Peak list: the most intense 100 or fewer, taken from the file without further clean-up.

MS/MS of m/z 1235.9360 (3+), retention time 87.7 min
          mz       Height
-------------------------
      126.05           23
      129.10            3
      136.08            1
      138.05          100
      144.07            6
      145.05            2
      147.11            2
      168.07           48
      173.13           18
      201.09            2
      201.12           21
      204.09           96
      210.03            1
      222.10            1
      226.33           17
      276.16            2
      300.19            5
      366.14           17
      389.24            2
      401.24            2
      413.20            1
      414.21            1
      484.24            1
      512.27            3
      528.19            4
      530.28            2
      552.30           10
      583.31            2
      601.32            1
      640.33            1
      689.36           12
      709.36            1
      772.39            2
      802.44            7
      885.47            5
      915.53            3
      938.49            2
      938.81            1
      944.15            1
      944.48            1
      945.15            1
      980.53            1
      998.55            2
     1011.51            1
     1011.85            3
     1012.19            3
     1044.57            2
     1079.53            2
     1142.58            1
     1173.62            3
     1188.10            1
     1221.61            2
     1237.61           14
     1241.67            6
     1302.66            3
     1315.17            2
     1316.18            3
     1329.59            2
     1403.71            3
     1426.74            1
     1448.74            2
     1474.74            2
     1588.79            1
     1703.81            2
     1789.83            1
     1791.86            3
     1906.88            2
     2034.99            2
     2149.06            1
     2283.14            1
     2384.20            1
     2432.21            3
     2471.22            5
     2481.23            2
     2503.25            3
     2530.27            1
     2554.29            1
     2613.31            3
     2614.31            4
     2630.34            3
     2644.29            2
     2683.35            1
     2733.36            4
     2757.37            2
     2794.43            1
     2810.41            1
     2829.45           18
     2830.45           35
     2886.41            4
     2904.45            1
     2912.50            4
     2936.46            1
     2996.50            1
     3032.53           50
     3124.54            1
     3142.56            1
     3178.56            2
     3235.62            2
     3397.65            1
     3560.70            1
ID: TVVTEAGNLLKDN(HexNAc2Hex2Fuc1)ATEEEILHYLEK - 90%
Modified residues: an N-glycan of composition HexNAc2Hex2Fuc1 on N13 | Elemental formula: C158H257N33O68 | Matched intensity: 79% | Protein: Prosaposin (Psap, P10960) | Location: 68-92 | Species: Rattus norvegicus | Order not fixed by the main ion series: T1-V2, G7-N8
Fragment ions: 138.05 = ox HexNAc fragment, 204.09 = ox HexNAc, 3032.53 = Y1, 168.07 = ox HexNAc-2H2O, 2830.45 = Y0 iso1, 201.12 = b2, 2829.45 = Y0, 173.13 = a2, 366.14 = ox HexHexNAc, 689.36 = y5, 552.30 = y4, 802.44 = y6, 144.07 = ox HexNAc fragment, 1241.67 = b12, 885.47 = b9, 300.19 = b3, 528.19 = ox Hex2HexNAc, 129.10 = y1-H2O, 915.53 = y7, 1173.62 = y9, 1403.71 = y11, 512.27 = b5-H2O, 1012.19 = Y1(3+) iso2, 1302.66 = y10, 1011.85 = Y1(3+) iso1, 1044.57 = y8, 3235.62 = Y2, 147.11 = y1, 389.24 = y3, 772.39 = b8, 1315.17 = y23(2+), 583.31 = b6-H2O, 401.24 = b4, 276.16 = y2, 1703.81 = y14, 1474.74 = y12, 530.28 = b5, 998.55 = b10, 201.09 = int. EA, 2683.35 = b24, 2530.27 = y22, 1588.79 = y13, 2554.29 = b23, 2283.14 = y20-NH3, 414.21 = int. LHY, 601.32 = b6, 640.33 = b7-H2O, 1426.74 = b14, 1011.51 = Y1(3+), 3397.65 = Y3, 136.08 = imm. Y

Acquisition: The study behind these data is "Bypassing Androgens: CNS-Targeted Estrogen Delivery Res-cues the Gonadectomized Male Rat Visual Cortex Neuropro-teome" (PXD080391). The origin of the sample is Rattus norvegicus. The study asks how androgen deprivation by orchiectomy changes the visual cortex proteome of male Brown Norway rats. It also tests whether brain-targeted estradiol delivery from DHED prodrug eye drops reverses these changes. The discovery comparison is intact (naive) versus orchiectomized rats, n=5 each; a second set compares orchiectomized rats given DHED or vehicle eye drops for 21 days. Conditions of this sample: strain: Brown Norway; material: visual cortex. Protease for the digest: trypsin. Acquisition was done on Orbitrap Exploris 480.